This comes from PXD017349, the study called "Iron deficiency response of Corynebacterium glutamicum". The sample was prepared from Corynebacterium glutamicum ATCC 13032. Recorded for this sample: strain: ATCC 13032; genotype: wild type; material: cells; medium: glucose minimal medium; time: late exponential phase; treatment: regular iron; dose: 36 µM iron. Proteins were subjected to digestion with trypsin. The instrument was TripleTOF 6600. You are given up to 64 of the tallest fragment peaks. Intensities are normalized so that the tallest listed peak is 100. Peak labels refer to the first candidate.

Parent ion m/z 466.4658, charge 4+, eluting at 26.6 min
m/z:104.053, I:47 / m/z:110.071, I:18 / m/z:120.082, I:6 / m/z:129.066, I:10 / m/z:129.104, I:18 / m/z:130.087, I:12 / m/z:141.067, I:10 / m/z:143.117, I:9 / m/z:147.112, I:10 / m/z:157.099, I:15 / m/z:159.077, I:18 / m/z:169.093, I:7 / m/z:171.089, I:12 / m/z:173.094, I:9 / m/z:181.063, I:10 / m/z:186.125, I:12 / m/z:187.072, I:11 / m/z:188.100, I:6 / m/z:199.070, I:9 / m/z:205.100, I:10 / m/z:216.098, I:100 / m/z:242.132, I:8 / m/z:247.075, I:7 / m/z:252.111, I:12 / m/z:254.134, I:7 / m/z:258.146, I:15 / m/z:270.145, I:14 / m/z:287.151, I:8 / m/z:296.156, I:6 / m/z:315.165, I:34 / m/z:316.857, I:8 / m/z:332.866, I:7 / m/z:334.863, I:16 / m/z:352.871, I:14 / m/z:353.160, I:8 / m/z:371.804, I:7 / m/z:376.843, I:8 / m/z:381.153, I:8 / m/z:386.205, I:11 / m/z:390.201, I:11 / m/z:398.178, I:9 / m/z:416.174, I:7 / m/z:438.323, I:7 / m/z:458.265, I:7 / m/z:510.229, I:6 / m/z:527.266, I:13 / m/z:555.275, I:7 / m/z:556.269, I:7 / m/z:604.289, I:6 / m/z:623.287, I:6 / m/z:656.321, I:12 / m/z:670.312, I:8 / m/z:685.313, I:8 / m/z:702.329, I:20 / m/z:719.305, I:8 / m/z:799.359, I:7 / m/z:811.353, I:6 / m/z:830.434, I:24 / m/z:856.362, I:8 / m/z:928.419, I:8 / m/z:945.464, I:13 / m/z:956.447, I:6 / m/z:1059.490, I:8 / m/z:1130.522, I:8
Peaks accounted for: 147.112: y1 +K, 390.201: y3 +NE, 527.266: y4 +H, 830.434: y6 +FR, 945.464: y7 +D, 1059.490: y8 +N, 1130.522: y9 +A, 623.287: y10^2 +D, 216.098: b2 +TN, 315.165: b3 +V, 386.205: b4 +A, 129.104: y1-H2O, 130.087: y1-NH3, 258.146: y2-H2O, 510.229: y4-NH3, 928.419: y7-NH3, 199.070: b2-NH3, 188.100: a2, 159.077: DA-CO internal, 173.094: AT internal, 187.072: DA internal, 247.075: MD internal, 252.111: HN internal, 381.153: HNE internal, 556.269: DFRH internal, 104.053: imm M, 110.071: imm H, 120.082: imm F
Best hit: TNVATMDANDFRHNEK - 0.99
Chemical formula: C76H119N25O28S; Precursor mass error: -1.9 ppm; Share of listed intensity explained: 58%; Backbone bonds with an ion: 11 of 15; Protein match: Isocitrate dehydrogenase [NADP] (icd, P50216); Position in protein: 169-184; Order taken from the database: T1-N2, T5-M6, F11-R12, N14-E15